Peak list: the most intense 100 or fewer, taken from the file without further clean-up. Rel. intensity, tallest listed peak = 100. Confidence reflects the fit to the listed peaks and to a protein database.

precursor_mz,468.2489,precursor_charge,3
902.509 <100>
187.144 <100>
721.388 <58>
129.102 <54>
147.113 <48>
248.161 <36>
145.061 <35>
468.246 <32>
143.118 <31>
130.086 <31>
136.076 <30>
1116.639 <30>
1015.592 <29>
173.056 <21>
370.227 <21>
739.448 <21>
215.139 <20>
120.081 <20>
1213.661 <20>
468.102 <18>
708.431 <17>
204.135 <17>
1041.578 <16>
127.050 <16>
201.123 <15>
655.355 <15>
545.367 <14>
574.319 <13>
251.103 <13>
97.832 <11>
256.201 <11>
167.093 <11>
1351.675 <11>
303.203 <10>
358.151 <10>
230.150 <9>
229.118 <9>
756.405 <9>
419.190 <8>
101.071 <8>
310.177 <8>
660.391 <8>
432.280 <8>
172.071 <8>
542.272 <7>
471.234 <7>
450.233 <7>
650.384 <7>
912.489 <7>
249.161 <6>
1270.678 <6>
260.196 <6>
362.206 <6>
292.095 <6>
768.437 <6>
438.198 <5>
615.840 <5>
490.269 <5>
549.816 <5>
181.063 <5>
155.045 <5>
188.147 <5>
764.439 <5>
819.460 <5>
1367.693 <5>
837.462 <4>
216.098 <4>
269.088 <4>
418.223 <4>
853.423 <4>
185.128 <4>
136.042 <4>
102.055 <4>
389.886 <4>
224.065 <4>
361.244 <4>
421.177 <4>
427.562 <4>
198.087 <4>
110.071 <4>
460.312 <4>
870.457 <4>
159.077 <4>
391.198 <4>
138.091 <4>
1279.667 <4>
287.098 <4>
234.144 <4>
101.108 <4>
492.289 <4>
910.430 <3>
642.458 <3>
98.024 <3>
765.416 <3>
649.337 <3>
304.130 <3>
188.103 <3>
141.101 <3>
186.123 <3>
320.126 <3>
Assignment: DGNTLYH(+57.02)LAITK, 90%
Modified residues: carbamidomethylation on H7
Molecular formula: C62H99N17O20
Theoretical neutral mass: 1401.7252 Da
Share of listed intensity explained: 60%
Bond coverage: 10 of 11
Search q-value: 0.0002
Protein match: Uncharacterized protein (BKM63_19670, A0A1J7C3A5)
Protein's organism: Flavobacterium johnsoniae
Measured neutral mass: 1401.725 Da
Order taken from the database: D1-G2
Fragment assignments: y7 at 902.509, internal-TL-CO at 187.144, y1-H2O at 129.102, y1 at 147.113, y2 at 248.161, a2 at 145.061, precursor+++ at 468.246, y1-NH3 at 130.086, imm. Y at 136.076, y9 at 1116.639, y8 at 1015.592, b2 at 173.056, y6++ at 370.227, y6 at 739.448, internal-TL at 215.139, y10-NH3 at 1213.661, y5 at 545.367, internal-YH(+57.02) at 358.151, y2-H2O at 230.150, y4 at 432.280, internal-GN at 172.071, internal-YH(+57.02)LA at 542.272, internal-LYH(+57.02) at 471.234, y2 iso1 at 249.161, y11-NH3 at 1270.678, y10++ at 615.840, y9-H2O++ at 549.816, b2-H2O at 155.045, internal-TL-CO iso1 at 188.147, internal-NT at 216.098, b3-H2O at 269.088, internal-LA at 185.128, y3 at 361.244, b7-NH3++ at 421.177, internal-NT-H2O at 198.087, imm. H at 110.071, b3 at 287.098, imm. K at 101.108, internal-H(+57.02)LAI at 492.289, internal-NT-CO at 188.103

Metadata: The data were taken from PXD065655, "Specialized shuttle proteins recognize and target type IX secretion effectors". The sample is from Flavobacterium johnsoniae. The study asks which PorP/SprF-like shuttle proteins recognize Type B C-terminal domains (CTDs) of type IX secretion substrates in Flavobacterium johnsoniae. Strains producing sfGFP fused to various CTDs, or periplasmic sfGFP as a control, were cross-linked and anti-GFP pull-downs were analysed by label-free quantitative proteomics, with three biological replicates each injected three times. Experimental condition: strain: CJ1827 (streptomycin-resistant derivative of ATCC 17061); material: cell lysate; medium: Casitone Yeast Extract (CYE); extract: anti-GFP co-immunoprecipitation after DSSO cross-linking. Digestion: trypsin. Analysis was carried out on Q Exactive Plus. Charge deconvolution was applied to those fragments whose charge was readable.